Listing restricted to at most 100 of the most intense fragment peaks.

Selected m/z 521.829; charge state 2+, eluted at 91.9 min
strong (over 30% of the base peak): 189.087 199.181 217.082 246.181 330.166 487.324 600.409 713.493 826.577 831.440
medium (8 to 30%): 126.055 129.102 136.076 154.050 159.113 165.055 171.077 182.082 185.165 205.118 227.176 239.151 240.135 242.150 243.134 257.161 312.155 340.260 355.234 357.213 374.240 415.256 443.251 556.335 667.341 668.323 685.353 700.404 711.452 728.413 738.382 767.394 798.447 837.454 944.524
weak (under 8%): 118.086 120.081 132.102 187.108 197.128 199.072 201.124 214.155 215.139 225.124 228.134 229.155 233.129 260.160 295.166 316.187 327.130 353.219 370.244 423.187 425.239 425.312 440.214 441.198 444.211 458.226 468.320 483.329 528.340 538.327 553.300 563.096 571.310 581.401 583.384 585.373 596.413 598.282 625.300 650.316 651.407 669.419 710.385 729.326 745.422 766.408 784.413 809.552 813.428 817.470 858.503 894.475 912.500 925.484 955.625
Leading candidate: SELILLQKV (firm, 99%)
Formula: C48H87N11O14
Calculated monoisotopic mass: 1041.6434 Da
Explained intensity: 58%
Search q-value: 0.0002
Source protein: eIF5-mimic protein 1 (BZW2, Q9Y6E2)
Position in protein: 338-346
Peak labels: y1 118.09 | a2 189.09 | b2-H2O 199.07 | internal LI-CO 199.18 | internal LQ-CO 214.16 | internal EL-CO 215.14 | b2 217.08 | internal EL-H2O 225.12 | internal LI 227.18 | y2-NH3 229.16 | internal LQ 242.15 | internal EL 243.13 | y2 246.18 | internal QK 257.16 | b3-H2O 312.16 | b3 330.17 | internal LIL 340.26 | internal LLQ 355.23 | y3-NH3 357.21 | internal LQK 370.24 | y3 374.24 | a4 415.26 | b4-H2O 425.24 | b4 443.25 | internal ILLQ 468.32 | internal LLQK 483.33 | y4 487.32 | a5 528.34 | b5-H2O 538.33 | b5 556.34 | y5-NH3 583.38 | y5 600.41 | b6-H2O 651.41 | b6 669.42 | y6 713.49 | y7-NH3 809.55 | y7 826.58 | y8 955.63
Another precursor seems to contribute: VLMDRLPSL (2+, m/z 522.30): y1 132.10 | y3 316.19 | y5 585.37 | y6 700.40 | b6 728.41 | y7 831.44 | b8 912.50 | y8 944.52

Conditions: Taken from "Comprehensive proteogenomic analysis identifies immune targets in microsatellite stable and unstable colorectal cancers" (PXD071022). The specimen is from Homo sapiens. Sample conditions: material: primary tumor tissue (large intestine); clinical group: mucinous adenocarcinoma; extract: HLA class I peptides (W6/32 immunoprecipitation). The peptides were analyzed without enzymatic digestion. These spectra were measured on Orbitrap Ascend.